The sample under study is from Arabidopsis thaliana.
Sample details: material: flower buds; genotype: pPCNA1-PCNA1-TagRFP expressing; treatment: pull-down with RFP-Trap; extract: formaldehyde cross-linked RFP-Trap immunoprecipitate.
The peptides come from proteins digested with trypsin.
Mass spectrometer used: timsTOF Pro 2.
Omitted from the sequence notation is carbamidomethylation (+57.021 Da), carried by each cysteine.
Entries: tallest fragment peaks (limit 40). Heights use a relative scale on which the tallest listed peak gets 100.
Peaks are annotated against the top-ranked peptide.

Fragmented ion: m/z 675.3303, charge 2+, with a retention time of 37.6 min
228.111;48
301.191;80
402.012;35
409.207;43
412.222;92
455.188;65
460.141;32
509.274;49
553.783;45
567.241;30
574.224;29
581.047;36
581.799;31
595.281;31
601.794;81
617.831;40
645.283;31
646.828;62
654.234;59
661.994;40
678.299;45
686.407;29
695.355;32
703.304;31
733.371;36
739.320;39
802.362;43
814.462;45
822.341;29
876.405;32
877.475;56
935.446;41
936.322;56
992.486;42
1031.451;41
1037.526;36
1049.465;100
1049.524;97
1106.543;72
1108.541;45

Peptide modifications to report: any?
The answer is yes: deamidation on N5.

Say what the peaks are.
y8 at 877.475; y10 +GN(+0.98) at 1049.524; y11 +G at 1106.543; y11^2+ at 553.783; b6 at 574.224; b8 +FT at 822.341; b10 +VQ at 1049.465; y4-NH3 at 412.222; b10-H2O at 1031.451

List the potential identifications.
GWGGN(+0.98)TFTVQPGK
Estimated confidence: 99%

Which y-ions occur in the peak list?
y8, y10 and y11.